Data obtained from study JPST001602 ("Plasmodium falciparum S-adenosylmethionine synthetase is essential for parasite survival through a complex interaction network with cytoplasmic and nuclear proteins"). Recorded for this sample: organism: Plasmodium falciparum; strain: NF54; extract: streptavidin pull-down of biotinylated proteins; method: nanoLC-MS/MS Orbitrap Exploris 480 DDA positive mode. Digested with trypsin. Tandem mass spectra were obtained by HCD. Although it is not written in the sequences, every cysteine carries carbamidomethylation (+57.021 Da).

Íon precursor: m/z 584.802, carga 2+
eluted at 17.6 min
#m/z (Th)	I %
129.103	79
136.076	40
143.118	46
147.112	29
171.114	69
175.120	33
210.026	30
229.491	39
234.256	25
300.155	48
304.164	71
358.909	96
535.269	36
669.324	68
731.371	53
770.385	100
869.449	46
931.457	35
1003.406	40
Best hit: VAEVTHLDER - confident, 99%
Theoretical neutral mass: 1167.5884 Da | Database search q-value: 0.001 | Specificity: one end was not made by the enzyme
Fragment matches: a2+ 143.118; b2+ 171.114; y1+ 175.120; b3+ 300.155; y2+ 304.164; y9++ 535.269; y5+ 669.324; y6+ 770.385; y7+ 869.449